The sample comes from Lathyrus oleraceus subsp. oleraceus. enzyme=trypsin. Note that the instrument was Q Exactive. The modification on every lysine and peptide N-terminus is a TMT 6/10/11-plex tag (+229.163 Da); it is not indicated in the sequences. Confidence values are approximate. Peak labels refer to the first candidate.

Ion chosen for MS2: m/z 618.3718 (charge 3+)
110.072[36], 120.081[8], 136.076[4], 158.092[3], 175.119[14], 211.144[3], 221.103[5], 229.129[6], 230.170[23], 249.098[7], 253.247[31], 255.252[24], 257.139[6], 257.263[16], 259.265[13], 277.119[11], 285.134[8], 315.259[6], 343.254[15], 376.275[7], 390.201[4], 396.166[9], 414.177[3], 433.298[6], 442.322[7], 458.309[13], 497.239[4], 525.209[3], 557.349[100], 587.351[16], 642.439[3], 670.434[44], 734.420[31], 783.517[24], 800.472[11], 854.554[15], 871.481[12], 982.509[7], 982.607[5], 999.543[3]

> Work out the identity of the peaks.
175.119 is y1+ +R; 458.309 is y4+ +IVA; 587.351 is y5+ +E; 734.420 is y6+ +F; 871.481 is y7+ +H; 999.543 is y8+ +Q; 343.254 is b1+ +L; 442.322 is b2+ +V; 557.349 is b3+ +D; 670.434 is b4+ +I; 783.517 is b5+ +L; 854.554 is b6+ +A; 982.607 is b7+ +Q; 158.092 is y1-NH3+; 229.129 is y2-NH3+; 982.509 is y8-NH3+; 315.259 is a1+; 642.439 is a4+; 257.139 is int. HF-CO; 277.119 is int. FE; 285.134 is int. HF; 390.201 is int. FEI; 396.166 is int. HFE-H2O; 414.177 is int. HFE; 110.072 is immonium H; 120.081 is immonium F; 230.170 is whole tag

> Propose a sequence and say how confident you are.
LVDILAQHFEIVAR
Conf.: 90%

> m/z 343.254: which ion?
m/z 343.254, ion b1+, the first residue (L), charge 1+.

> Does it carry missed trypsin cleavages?
Missed cleavages: none.

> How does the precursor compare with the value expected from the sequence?
The m/z calculates to 618.3664, so the error is +8.7 ppm.

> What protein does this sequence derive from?
Adenylosuccinate synthetase, chloroplastic (PURA, A0A9D5AYP6, Pisum sativum), residues 80 to 93.